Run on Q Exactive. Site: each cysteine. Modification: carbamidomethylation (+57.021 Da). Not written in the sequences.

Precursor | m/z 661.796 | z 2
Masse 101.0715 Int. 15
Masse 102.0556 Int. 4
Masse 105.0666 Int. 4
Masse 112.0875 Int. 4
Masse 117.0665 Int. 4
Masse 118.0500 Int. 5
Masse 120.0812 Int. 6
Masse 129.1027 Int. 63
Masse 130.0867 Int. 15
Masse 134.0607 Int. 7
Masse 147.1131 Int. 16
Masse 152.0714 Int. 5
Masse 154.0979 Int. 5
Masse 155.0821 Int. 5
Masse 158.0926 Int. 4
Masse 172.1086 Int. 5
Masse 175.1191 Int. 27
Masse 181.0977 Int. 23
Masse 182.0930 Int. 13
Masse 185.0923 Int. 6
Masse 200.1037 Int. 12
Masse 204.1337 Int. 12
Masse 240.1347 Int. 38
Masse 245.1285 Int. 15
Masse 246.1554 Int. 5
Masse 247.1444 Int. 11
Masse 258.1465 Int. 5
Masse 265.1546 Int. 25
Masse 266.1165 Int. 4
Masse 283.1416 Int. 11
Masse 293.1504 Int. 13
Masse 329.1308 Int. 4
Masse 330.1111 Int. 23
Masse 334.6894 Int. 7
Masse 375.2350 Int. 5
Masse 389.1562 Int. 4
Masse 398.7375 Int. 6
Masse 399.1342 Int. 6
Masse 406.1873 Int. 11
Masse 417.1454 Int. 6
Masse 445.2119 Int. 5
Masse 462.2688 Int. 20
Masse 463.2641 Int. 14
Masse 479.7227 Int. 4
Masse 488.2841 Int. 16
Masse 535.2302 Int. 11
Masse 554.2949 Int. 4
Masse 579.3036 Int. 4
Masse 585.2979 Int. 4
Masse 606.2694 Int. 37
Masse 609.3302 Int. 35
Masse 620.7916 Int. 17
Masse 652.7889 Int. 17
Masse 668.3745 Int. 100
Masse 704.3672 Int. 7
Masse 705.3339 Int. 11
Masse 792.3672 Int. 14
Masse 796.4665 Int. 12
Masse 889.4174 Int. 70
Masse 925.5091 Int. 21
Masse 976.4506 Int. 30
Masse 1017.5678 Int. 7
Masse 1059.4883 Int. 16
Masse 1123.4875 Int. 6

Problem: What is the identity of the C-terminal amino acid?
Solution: Arginine (R).

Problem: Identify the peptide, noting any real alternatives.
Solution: QAM[+15.9949]SPSVAECAR (prob. 0.99)

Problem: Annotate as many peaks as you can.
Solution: 101.0715 -> a1 | 102.0556 -> E immonium | 112.0875 -> R-17 immonium | 158.0926 -> y1-17 | 172.1086 -> a2 | 175.1191 -> y1 | 182.0930 -> b2-18 | 200.1037 -> b2 | 240.1347 -> internal-SVA-18 | 246.1554 -> y2 | 258.1465 -> internal-SVA | 283.1416 -> b3-64 | 329.1308 -> b3-18 | 330.1111 -> b3-17 | 389.1562 -> y3-17 | 406.1873 -> y3 | 417.1454 -> b4-17 | 445.2119 -> y8^2 | 479.7227 -> y9-18^2 | 535.2302 -> y4 | 606.2694 -> y5 | 652.7889 -> prec-18^2 | 705.3339 -> y6 | 792.3672 -> y7 | 889.4174 -> y8 | 976.4506 -> y9 | 1059.4883 -> y10-64 | 1123.4875 -> y10

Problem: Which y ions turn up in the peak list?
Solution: y1, y2, y3, y4, y5, y6, y7, y8, y9 and y10.

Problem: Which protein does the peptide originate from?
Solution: E3 ubiquitin-protein ligase MYCBP2 (MYCBP2, O75592), residues 3021 to 3032.